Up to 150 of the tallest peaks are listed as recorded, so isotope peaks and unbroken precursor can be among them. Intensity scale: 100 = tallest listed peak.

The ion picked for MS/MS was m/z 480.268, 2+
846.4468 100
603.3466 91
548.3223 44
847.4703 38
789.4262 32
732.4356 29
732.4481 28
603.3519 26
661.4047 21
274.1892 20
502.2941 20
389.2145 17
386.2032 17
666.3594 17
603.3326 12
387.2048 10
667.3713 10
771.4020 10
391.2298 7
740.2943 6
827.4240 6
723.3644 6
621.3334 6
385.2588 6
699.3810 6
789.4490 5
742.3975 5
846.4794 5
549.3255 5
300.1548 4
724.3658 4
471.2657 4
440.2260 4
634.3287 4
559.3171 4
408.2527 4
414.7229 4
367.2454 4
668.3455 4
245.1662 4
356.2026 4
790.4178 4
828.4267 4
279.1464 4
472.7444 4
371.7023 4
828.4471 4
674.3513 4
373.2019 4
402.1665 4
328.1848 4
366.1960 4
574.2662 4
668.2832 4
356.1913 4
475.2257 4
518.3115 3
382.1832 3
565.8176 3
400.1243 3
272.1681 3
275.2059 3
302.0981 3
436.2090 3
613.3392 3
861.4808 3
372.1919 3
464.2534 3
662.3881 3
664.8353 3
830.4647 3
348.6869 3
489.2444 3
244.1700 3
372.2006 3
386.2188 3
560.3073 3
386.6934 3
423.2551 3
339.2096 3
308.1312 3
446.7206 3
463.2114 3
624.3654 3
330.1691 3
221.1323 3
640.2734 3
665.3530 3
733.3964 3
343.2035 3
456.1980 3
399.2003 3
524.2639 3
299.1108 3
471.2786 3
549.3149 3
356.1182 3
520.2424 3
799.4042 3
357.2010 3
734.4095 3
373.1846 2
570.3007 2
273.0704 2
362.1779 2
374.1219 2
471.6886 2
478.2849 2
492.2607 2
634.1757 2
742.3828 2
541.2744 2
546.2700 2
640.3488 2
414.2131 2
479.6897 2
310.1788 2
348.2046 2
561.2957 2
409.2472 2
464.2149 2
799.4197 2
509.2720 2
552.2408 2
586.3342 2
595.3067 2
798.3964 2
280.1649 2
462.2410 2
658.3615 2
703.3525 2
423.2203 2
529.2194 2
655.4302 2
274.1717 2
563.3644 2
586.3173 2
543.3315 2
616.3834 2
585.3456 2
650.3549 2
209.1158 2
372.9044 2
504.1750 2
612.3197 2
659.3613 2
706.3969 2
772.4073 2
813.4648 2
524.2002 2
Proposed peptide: LGWTLDVR
Conf.: 99%
Modified residues: none
Cleavages seen: 6 of 7
Order not fixed by the main ion series: V7-R8
Matched peaks: y7 = 846.4468; y5 = 603.3466; y6 = 789.4262; y2 = 274.1892; y4 = 502.2941; y3 = 389.2145; prec-H2O^2+ = 471.2657; b4-H2O = 440.2260; y7-H2O^2+ = 414.7229; b6-H2O = 668.3455; internal-LDV = 328.1848; y3-NH3 = 372.1919; internal-TLD = 330.1691; y5-NH3 = 586.3173

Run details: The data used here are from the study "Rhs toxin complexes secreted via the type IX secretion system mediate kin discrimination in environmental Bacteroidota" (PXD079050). Source species: Chryseobacterium nematophagum. Conditions of this sample: material: culture supernatant (secreted proteins); time: overnight culture; extract: TCA precipitation. Proteolysis was carried out with trypsin. These spectra were measured on timsTOF HT.